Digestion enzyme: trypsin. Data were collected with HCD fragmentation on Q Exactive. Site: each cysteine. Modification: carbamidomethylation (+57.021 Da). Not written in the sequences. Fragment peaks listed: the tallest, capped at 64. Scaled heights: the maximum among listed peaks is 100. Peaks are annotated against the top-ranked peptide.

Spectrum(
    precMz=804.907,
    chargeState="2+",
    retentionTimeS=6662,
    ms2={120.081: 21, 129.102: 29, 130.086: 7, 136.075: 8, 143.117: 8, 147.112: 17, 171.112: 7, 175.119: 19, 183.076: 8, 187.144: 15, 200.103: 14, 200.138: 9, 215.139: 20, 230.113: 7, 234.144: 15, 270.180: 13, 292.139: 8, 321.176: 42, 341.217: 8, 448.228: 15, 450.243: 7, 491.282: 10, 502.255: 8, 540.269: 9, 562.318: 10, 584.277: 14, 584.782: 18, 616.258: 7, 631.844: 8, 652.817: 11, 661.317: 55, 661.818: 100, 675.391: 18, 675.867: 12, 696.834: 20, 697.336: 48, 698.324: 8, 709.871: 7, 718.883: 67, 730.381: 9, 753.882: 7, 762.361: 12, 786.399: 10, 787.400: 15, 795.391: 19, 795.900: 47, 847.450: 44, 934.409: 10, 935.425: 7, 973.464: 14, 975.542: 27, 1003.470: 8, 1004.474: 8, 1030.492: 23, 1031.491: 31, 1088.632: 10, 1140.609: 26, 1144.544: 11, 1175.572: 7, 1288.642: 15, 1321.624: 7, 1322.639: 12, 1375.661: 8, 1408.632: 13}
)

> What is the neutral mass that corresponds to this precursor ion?
In daltons, 1607.799, from (m/z − 1.00728) × 2.

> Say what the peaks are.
{"y(1) +K": 147.11, "y(2) +S": 234.14, "y(3) +S": 321.18, "y(5) +GI": 491.28, "y(6) +A": 562.32, "y(9) +GDL": 847.45, "y(10) +K": 975.54, "y(11) +L": 1088.63, "y(13)^2 +SS": 631.84, "y(15)^2 +SS": 718.88, "b(8)": 762.36, "b(10) +GD": 934.41, "b(14)": 1288.64, "b(15) +S": 1375.66, "y(1)-18": 129.10, "y(1)-17": 130.09, "y(15)-18^2": 709.87, "b(7)-18": 616.26, "p-18^2": 795.90}

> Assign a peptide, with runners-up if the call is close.
GN[Deamidated]SSSSLKGDLAGISSK, near certain

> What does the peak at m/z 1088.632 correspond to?
At m/z 1088.632: y(11), corresponding to the last 11 residues (LKGDLAGISSK), charge 1+.

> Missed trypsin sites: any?
1 altogether: after K8.